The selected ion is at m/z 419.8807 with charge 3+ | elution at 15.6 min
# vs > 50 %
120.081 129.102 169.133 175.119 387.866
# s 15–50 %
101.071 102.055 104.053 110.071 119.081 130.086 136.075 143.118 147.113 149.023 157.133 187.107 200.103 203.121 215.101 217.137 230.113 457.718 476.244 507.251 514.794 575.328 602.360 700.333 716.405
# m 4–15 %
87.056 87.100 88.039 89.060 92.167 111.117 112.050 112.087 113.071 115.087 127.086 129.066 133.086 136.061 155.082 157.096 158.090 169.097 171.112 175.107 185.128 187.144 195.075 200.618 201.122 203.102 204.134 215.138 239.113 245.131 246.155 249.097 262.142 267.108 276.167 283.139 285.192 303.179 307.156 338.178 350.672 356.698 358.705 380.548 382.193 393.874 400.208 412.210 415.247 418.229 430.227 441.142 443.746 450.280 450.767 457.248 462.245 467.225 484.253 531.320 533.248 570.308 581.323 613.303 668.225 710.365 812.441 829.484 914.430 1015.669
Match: LMVDVSHANSGK, 0.65 / IMVDVSHANSGK, 0.35
Precursor neutral mass: 1256.620 Da
Explained peaks for the leading candidate: y1-H2O 129.102, y1-NH3 130.086, a2 217.137, y1 147.113, imm H 110.071, y2-NH3 187.107, y9++ 457.718, imm M 104.053, y10++ 507.251, y5-NH3++ 230.113, y7 700.333, y5 476.244, y9 914.430, y2 204.134, b2 245.131, y8++ 400.208, y7++ 350.672, y6 613.303, imm D 88.039, y6++ 307.156, imm N 87.056
Another precursor seems to contribute: TQGAAINALRDK, 3+, precursor 419.90. Ions: y4 531.320, y5 602.360, y6 716.405, y7 829.484

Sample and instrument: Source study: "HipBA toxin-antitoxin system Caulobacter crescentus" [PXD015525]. The sample comes from Caulobacter vibrioides NA1000. The sample: strain: NA1000; material: cells; genotype: wild type; time: exponential phase; medium: PYE; extract: SCX fraction, IMAC phosphopeptide enrichment. Peptides were generated by digestion with trypsin. Spectra were acquired by HCD fragmentation; the instrument was Q Exactive.